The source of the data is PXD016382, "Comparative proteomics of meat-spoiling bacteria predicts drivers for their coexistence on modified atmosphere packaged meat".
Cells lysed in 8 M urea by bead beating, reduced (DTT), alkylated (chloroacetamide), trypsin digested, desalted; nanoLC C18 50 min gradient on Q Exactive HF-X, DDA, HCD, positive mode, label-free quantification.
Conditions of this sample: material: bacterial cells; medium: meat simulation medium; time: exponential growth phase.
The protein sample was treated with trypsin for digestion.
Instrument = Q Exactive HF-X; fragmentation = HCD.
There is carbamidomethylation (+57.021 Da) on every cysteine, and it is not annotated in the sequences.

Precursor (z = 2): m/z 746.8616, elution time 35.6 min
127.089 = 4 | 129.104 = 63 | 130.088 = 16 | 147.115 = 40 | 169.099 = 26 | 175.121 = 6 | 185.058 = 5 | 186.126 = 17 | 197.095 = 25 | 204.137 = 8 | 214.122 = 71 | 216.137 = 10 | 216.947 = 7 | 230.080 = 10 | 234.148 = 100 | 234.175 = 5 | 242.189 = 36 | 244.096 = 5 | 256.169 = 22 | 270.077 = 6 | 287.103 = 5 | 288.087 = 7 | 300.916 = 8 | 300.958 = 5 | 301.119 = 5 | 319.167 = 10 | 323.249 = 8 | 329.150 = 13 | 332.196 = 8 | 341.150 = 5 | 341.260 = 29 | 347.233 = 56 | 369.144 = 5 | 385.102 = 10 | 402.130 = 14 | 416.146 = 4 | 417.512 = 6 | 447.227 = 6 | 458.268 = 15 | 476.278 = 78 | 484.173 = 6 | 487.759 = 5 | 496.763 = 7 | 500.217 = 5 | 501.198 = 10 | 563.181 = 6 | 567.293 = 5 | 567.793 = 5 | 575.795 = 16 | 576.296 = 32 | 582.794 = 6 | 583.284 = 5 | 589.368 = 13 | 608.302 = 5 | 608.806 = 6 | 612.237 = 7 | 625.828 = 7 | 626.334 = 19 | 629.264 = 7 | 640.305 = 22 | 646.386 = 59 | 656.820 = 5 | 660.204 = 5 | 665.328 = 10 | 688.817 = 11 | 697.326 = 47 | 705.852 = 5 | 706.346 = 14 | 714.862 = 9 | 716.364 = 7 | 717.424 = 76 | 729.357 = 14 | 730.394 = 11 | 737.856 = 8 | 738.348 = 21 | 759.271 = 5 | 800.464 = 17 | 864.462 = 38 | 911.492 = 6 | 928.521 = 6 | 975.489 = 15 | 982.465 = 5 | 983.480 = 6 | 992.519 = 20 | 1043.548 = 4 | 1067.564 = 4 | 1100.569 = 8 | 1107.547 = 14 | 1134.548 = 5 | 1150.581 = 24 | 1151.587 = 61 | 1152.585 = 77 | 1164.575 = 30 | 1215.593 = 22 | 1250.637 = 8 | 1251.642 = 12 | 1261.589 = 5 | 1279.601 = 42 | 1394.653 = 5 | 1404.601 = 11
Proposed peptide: VNN(deam)GDQM(ox)AGIELSK (almost certain)
PTMs: deamidation on N3 and oxidation on M7
Formula: C60H101N17O25S
Theoretical neutral mass: 1491.6875 Da
Error: +14.1 ppm
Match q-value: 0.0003
Protein match: Toxic anion resistance protein (RAK27_13155, A0AAW9JS43)
Protein positions: 195-208
Organism: Carnobacterium maltaromaticum
Precursor neutral mass: 1491.709 Da
Order not shown by the fragments: none
Annotated peaks:
  234.148 y2
  476.278 y4
  717.424 y7
  214.122 b2
  129.104 y1-H2O
  646.386 y6
  347.233 y3
  697.326 y13++
  1279.601 y12
  147.115 y1
  864.462 y8
  1164.575 y11
  197.095 b2-NH3
  640.305 y12++
  738.348 precursor-NH3++
  992.519 y9
  186.126 a2
  800.464 y8-CH4SO
  130.088 y1-NH3
  975.489 y9-NH3
  458.268 y4-H2O
  402.130 internal NN(deam)GD
  1107.547 y10
  329.150 b3
  589.368 y5
  688.817 y13-NH3++
  501.198 b5
  230.080 internal NN(deam)
  665.328 y13-CH4SO++
  216.137 y2-H2O
  714.862 precursor-CH4SO++
  737.856 precursor-H2O++
  1100.569 y11-CH4SO
  288.087 internal N(deam)GD
  496.763 y9++
  612.237 b6-NH3
  629.264 b6
  484.173 b5-NH3
  582.794 y11++
  928.521 y9-CH4SO
  608.806 y12-CH4SO++ iso1
  301.119 internal GDQ
  244.096 internal DQ
  608.302 y12-CH4SO++
  487.759 y9-H2O++
  287.103 internal NN(deam)G
  369.144 b4-NH3
  1261.589 y12-H2O
  759.271 b7-NH3
  416.146 internal N(deam)GDQ
  1043.548 y10-CH4SO